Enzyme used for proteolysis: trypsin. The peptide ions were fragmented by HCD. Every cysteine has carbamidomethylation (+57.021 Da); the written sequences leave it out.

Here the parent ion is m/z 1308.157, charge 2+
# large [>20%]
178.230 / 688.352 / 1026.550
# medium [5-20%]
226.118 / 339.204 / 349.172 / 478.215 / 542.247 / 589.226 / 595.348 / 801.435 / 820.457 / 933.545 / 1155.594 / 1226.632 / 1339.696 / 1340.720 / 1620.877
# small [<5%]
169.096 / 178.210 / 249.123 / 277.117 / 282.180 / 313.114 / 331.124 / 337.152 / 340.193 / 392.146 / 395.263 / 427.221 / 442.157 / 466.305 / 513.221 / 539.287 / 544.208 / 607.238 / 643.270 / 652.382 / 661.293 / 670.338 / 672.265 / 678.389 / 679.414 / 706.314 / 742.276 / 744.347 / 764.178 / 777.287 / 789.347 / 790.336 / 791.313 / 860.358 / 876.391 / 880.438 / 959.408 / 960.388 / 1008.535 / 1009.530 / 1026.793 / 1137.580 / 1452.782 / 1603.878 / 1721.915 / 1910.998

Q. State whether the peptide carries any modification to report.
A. No modifications to list.

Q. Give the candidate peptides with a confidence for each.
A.
1. FEDNTVTSTPAIIAEPQIPIESDK: 99%

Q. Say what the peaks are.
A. y6 at 688.352, y9 at 1026.550, y15 at 1620.877, y7 at 801.435, y11 at 1226.632, y4 at 478.215, b5-18 at 589.226, int(PIESD) at 542.247, int(PAIIAE) at 595.348, y3 at 349.172, y10 at 1155.594, int(PQ) at 226.118, int(PQI) at 339.204, y12 at 1339.696, int(DNT-18) at 313.114, b5 at 607.238, int(PAI) at 282.180, y9-17 at 1009.530, y10-18 at 1137.580, int(PAII) at 395.263, int(DNT) at 331.124, y6-18 at 670.338, b7-18 at 789.347, int(PA) at 169.096, b2 at 277.117, b7-17 at 790.336, y9-18 at 1008.535, int(PAIIA) at 466.305, int(PIES) at 427.221, b3 at 392.146, b6 at 706.314, y13 at 1452.782, y16 at 1721.915, a2 at 249.123, y15-17 at 1603.878